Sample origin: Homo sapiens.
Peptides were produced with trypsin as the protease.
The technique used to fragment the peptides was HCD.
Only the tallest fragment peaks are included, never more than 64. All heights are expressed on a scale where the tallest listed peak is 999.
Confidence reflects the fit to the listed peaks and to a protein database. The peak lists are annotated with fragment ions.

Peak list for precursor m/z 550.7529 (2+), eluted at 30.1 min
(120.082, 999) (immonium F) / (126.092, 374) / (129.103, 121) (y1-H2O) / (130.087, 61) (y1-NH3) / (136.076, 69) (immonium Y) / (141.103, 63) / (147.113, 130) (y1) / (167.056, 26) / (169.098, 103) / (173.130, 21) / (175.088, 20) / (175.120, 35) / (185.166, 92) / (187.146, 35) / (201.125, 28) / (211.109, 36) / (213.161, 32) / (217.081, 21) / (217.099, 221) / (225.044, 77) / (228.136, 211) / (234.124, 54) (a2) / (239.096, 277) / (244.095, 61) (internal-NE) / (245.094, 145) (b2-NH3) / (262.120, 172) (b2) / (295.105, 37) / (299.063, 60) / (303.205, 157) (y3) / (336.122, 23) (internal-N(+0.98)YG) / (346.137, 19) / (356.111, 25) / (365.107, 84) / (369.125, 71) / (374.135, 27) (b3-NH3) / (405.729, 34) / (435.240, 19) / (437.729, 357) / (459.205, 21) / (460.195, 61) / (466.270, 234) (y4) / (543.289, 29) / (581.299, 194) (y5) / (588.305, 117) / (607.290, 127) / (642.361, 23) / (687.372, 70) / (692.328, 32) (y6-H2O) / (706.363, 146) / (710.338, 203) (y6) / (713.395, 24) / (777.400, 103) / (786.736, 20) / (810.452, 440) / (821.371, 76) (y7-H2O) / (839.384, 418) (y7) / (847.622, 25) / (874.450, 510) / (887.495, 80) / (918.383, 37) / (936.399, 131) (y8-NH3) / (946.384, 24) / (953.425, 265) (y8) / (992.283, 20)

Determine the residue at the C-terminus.
Lysine [K].

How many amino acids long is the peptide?
The peptide has 9 residues.

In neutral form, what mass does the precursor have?
By the relation M = (m/z − 1.00728) × 2, M is 1099.491 Da.

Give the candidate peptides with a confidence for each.
FNEEN(+0.98)YGVK (confidence 99%)

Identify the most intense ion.
m/z 120.082 = immonium F; the immonium ion of phenylalanine.